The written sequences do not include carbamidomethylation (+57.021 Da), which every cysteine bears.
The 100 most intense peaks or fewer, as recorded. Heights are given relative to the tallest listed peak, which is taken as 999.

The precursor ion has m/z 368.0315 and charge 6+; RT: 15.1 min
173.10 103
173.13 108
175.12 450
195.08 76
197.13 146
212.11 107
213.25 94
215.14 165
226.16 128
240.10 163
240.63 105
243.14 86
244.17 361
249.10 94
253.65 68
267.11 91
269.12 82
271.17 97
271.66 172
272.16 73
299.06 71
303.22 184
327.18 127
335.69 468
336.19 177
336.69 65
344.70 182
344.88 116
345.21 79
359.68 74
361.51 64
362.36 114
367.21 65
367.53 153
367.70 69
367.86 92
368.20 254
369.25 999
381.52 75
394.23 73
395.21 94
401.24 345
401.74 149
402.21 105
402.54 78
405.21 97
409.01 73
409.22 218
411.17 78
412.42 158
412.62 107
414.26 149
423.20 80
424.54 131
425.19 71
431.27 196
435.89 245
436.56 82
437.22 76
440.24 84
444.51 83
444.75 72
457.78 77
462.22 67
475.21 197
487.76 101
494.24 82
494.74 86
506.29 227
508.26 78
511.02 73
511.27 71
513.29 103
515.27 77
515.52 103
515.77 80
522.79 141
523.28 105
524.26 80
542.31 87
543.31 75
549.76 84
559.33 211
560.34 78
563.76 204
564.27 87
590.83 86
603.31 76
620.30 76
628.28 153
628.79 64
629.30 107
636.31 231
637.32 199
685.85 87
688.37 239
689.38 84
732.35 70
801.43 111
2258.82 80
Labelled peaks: y1 +R = 175.12; y2 +K = 303.22; y3 +Q = 431.27; y4 +Q = 559.33; y5 +E = 688.37; y5^2+ = 344.70; y6^2+ +L = 401.24; y7^2+ +L = 457.78; y9^2+ +HE = 590.83; y9^3+ = 394.23; y4-NH3 = 542.31; y4-NH3^2+ = 271.66; y5-H2O^2+ = 335.69; y8-H2O^2+ = 513.29; b2-NH3 = 240.10; b4-H2O = 411.17; b11-H2O^2+ = 636.31; int(KEH) = 395.21; y4-NH3^2+ isotope = 272.16; y5-H2O^2+ isotope = 336.19; y5-H2O^2+ 2nd isotope = 336.69; y6^2+ isotope = 401.74; y4 isotope = 560.34; y5 isotope = 689.38
Suggested sequence: QQGDHSLKEHELLEQQKR
Chance of being right: 0.90
Also possible: none
Modified residues: none
Monoisotopic mass: 2202.1141 Da
Bond coverage: 8 of 17
Order taken from the database: Q1-E9, H10-E11

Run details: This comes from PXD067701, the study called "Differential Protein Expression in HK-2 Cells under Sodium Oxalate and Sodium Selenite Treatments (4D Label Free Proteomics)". The biological source of the sample is Homo sapiens. Sample conditions: strain: HK-2; material: cells. enzyme=trypsin. MS2 spectra: HCD, acquired on Q Exactive.